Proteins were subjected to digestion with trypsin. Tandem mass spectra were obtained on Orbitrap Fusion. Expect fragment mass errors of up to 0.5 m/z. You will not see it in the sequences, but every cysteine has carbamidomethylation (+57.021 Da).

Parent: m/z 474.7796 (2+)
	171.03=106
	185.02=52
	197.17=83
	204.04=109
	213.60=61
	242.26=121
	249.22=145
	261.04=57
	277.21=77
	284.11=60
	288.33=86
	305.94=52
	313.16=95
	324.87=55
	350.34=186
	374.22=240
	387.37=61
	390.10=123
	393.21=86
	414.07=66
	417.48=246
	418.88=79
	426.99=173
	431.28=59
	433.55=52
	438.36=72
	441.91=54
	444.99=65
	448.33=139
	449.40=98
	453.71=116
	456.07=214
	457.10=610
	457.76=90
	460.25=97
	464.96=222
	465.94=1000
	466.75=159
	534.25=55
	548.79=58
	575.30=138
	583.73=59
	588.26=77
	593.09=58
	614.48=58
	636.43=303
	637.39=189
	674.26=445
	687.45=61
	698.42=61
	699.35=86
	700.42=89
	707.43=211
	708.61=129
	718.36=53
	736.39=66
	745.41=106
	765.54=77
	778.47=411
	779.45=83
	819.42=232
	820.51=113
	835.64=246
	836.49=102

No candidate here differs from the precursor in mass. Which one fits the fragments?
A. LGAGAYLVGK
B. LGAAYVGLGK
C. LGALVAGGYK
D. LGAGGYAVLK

(B)
Counting the matched b and y ions gives 8 for A, 12 for B, 6 for C and 7 for D.

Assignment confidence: very high
Explained peaks: 171.03 (b2+), 204.04 (y2+), 242.26 (b3+), 313.16 (b4+), 374.22 (y4+), 465.94 (precursor-H2O++), 575.30 (b6+), 614.48 (b7-H2O+), 636.43 (y6+), 707.43 (y7+), 745.41 (b8+), 778.47 (y8+), 779.45 (y8+ isotope)